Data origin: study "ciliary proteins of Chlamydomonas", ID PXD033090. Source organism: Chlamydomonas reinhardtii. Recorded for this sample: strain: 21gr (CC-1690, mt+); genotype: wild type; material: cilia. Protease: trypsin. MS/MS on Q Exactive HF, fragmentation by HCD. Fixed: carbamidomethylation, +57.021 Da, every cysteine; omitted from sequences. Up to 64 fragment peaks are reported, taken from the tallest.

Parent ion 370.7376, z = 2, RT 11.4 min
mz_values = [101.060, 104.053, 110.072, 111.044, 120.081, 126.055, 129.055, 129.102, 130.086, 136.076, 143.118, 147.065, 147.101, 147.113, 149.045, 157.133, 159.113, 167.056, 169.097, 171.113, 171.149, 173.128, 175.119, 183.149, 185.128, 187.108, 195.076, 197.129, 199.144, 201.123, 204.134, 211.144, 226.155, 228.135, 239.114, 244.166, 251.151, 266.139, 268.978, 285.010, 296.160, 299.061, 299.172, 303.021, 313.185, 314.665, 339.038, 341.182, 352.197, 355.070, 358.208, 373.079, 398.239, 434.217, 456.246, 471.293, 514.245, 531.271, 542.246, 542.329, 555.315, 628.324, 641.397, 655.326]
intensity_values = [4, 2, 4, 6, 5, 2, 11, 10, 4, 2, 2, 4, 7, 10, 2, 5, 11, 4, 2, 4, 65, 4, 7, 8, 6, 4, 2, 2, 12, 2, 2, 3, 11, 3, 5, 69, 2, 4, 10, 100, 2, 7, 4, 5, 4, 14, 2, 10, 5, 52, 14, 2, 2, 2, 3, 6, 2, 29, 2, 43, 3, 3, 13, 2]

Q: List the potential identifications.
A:
- VVALNPK: 99%

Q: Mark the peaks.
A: 129.102 [y1-H2O]; 130.086 [y1-NH3]; 147.113 [y1]; 171.149 [a2]; 199.144 [b2]; 226.155 [y2-H2O]; 244.166 [y2]; 299.172 [internal ALN]; 341.182 [y3-NH3]; 358.208 [y3]; 398.239 [internal VALN]; 471.293 [y4]; 542.329 [y5]; 641.397 [y6]

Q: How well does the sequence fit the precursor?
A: The calculated value is m/z 370.7369, and the resulting error is +1.9 ppm.

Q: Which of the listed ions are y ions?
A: y1, y2, y3, y4, y5 and y6.

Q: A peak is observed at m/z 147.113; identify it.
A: m/z 147.113 is y1: the last residue (K), charge 1+.

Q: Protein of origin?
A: Uncharacterized protein (CHLRE_09g392282v5, A0A2K3DE97), residues 1799 to 1805.